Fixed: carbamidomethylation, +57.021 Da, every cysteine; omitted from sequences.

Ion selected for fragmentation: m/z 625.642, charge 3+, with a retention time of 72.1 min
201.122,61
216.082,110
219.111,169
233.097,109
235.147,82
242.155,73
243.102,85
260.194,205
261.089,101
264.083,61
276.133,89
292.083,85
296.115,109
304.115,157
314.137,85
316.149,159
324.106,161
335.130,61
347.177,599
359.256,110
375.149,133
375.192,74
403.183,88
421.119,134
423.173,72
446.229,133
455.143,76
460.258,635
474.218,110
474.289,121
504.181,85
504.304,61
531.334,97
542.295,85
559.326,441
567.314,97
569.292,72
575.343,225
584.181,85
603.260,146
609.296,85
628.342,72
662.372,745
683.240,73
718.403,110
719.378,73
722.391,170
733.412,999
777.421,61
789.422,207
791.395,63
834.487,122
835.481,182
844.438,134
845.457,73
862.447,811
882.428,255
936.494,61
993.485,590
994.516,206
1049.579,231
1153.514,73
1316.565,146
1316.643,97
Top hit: AFQIVYCMEASTDVIK (confidence 99%)
Modifications: only the fixed ones | Calculated monoisotopic mass: 1873.8954 Da | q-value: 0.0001 | Observed mass: 1873.904 Da
Assigned peaks: 219.111 = b2+ | 233.097 = internal-ME-CO | 260.194 = y2+ | 261.089 = internal-ME | 276.133 = internal-FQ | 304.115 = internal-STD | 316.149 = internal-TDV | 347.177 = b3+ | 375.149 = internal-ASTD | 403.183 = internal-STDV | 421.119 = internal-CME | 455.143 = internal-YCM | 460.258 = b4+ | 474.289 = y4+ | 542.295 = b5-NH3+ | 559.326 = b5+ | 575.343 = y5+ | 584.181 = internal-YCME | 662.372 = y6+ | 722.391 = b6+ | 733.412 = y7+ | 844.438 = y8-H2O+ | 862.447 = y8+ | 882.428 = b7+ | 993.485 = y9+ | 1153.514 = y10+ | 1316.565 = y11+

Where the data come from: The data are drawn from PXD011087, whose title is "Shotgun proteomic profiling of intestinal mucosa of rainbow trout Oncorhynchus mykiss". Derived from Oncorhynchus mykiss. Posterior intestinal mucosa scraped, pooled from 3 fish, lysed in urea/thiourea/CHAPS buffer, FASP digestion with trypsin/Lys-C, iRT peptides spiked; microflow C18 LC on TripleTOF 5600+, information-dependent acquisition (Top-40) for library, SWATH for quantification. Experimental condition: material: posterior intestinal mucosa; treatment: Yersinia ruckeri biotype 1 (CSF007-82) bath exposure; time: 3 days post exposure; extract: FASP tryptic digest. Cleaved with trypsin. The instrument used was TripleTOF 5600.